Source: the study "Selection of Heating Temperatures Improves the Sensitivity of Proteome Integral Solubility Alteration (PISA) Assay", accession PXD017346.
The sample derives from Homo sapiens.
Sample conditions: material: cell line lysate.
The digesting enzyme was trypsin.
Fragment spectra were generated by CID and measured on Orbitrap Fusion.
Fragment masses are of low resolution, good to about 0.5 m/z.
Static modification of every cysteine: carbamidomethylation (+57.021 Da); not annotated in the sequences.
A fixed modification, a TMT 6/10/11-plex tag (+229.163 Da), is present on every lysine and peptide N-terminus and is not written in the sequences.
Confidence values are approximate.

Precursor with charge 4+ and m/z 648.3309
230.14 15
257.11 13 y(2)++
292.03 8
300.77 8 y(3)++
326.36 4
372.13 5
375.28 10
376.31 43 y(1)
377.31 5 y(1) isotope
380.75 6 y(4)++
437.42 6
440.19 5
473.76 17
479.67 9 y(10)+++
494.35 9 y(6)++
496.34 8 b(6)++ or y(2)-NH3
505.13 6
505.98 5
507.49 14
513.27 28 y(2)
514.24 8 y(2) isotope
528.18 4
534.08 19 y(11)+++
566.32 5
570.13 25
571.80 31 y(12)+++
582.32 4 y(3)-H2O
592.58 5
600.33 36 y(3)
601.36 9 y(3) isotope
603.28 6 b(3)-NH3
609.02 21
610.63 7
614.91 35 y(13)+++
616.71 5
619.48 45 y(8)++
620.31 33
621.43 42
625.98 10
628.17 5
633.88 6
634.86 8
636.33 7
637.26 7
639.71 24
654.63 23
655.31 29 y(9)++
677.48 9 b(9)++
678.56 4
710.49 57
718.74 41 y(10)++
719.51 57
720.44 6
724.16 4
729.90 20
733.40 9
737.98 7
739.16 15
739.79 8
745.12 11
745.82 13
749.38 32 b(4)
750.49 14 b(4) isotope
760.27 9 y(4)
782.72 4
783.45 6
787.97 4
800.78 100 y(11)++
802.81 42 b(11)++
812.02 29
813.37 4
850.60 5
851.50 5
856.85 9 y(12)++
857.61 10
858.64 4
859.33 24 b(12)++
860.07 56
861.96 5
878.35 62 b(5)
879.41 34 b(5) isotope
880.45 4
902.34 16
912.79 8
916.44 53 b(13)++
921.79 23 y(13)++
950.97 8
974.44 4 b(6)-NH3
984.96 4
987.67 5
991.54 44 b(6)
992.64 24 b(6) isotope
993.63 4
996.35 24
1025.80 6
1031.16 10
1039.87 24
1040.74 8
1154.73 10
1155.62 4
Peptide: YNLEELYQAVENLCSHK and a sodium ion in place of a proton (+21.982 Da), position not fixed by the fragments
Match confidence: probable, 90%
Could also be: none close
Protein: Cullin-4A (CUL4A, Q13619) | Protein positions: 81-97 | Taxon: Homo sapiens | Neutral mass: 2589.294 Da